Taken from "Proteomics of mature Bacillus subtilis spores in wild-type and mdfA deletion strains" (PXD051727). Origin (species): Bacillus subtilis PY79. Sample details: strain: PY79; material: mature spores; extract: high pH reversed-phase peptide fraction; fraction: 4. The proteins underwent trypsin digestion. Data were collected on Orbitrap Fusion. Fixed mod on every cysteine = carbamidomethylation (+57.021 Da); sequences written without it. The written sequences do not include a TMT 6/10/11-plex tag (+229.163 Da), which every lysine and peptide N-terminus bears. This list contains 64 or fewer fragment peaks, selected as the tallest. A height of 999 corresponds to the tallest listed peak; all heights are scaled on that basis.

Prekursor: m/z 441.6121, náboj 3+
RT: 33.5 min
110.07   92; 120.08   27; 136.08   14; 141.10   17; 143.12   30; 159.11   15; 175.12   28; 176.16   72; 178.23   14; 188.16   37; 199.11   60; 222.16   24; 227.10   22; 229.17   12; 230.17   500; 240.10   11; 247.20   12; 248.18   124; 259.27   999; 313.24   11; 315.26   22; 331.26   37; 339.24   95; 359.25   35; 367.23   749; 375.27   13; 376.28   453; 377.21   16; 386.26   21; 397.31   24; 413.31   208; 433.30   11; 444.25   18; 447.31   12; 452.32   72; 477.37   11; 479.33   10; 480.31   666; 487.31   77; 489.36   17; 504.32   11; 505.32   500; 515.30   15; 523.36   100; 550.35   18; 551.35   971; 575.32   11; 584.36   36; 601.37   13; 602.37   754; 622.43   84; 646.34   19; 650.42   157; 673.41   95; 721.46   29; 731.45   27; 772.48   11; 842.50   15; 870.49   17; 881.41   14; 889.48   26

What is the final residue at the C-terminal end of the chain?
Residue: lysine (K).

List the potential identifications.
HLAVAPEK (99%)

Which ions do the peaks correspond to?
H immonium (110.07); int(PE-CO) (199.11); int(PE) (227.10); tag ion (230.17); a1 (339.24); y1-NH3 (359.25); b1 (367.23); y1 (376.28); a2 (452.32); b2 (480.31); y2-H2O (487.31); y2 (505.32); a3 (523.36); b3 (551.35); y3-H2O (584.36); y3 (602.37); a4 (622.43); b4 (650.42); y4 (673.41); b5 (721.46); y5 (772.48)